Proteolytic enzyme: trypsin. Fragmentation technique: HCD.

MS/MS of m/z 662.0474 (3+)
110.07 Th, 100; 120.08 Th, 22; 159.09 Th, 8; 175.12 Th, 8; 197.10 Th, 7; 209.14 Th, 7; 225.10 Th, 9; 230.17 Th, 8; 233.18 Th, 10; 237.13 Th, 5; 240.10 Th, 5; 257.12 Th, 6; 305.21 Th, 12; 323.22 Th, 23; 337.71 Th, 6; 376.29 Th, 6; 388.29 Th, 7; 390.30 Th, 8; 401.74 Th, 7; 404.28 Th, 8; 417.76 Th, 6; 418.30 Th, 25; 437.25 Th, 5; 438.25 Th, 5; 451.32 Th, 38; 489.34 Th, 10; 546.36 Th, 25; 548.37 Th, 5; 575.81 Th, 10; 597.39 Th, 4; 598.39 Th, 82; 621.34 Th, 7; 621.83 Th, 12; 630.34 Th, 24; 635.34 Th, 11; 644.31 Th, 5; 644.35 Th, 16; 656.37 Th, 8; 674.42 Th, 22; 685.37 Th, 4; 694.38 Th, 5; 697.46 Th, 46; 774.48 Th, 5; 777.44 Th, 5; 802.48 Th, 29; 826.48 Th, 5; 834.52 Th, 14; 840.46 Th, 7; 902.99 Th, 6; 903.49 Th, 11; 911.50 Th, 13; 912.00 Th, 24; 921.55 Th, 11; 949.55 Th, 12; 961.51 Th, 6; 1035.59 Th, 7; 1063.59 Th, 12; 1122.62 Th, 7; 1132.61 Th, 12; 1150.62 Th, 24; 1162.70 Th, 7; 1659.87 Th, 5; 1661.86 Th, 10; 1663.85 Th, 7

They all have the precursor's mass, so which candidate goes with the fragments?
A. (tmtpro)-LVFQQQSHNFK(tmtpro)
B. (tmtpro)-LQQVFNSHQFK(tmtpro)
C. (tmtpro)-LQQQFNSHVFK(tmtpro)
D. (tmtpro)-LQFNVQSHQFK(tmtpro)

C: (tmtpro)-LQQQFNSHVFK(tmtpro).

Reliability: very high
Fragment assignments:
110.07 → H immonium
598.39 → y2
697.46 → y3
451.32 → y1
802.48 → b4
418.30 → b1
546.36 → b2
1150.62 → b7
120.08 → F immonium
674.42 → b3
644.35 → b8^2
834.52 → y4
305.21 → intact tag
949.55 → b5
1132.61 → b7-H2O
1063.59 → b6
635.34 → b8-H2O^2
921.55 → y5
225.10 → internal SH
390.30 → a1
656.37 → prec-NH3^3
197.10 → internal SH-CO
1035.59 → y6
209.14 → internal HV-CO
1122.62 → a7
417.76 → y4^2
257.12 → internal QQ
774.48 → a4
237.13 → internal HV
685.37 → b9-NH3^2